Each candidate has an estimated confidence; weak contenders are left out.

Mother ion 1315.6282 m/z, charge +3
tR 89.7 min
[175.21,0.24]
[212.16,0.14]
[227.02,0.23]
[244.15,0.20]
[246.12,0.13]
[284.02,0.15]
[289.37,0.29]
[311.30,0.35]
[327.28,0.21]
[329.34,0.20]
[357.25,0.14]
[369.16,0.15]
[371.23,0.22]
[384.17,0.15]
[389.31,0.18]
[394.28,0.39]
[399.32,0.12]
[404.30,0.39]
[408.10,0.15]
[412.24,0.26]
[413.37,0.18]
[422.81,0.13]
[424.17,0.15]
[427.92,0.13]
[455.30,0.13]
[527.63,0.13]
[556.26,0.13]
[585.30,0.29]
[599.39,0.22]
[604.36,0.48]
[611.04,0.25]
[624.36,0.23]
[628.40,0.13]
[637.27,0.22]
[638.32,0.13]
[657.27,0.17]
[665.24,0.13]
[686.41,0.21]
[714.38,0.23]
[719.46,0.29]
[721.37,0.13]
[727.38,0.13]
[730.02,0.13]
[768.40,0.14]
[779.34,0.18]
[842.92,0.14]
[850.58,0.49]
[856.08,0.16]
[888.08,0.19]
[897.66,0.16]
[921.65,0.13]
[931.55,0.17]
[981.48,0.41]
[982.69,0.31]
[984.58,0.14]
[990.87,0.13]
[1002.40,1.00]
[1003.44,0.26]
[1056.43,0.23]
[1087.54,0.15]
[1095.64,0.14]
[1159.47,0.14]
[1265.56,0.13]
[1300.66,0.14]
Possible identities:
1. [+26.0157]-KGVTPDIIMPTGNEETETGEKFEDNALPWDSIDAAK, 0.25
Observed mass: 3943.863 Da
Assignments:
1002.40	y9
850.58	b8
604.36	y6
981.48	b9
404.30	y4
394.28	b4-H2O
311.30	b3
719.46	y7
289.37	y3
412.24	b4
624.36	b6
1300.66	y12
212.16	b2
1265.56	b23²⁺

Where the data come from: Experimental condition: organism: Salmonella enterica serovar Typhimurium; material: cells; medium: M9CA medium with glucose. Proteins were digested with trypsin. The peptides were measured on Orbitrap Fusion Lumos. Fragments were measured at unit resolution, so match them within 0.5 m/z.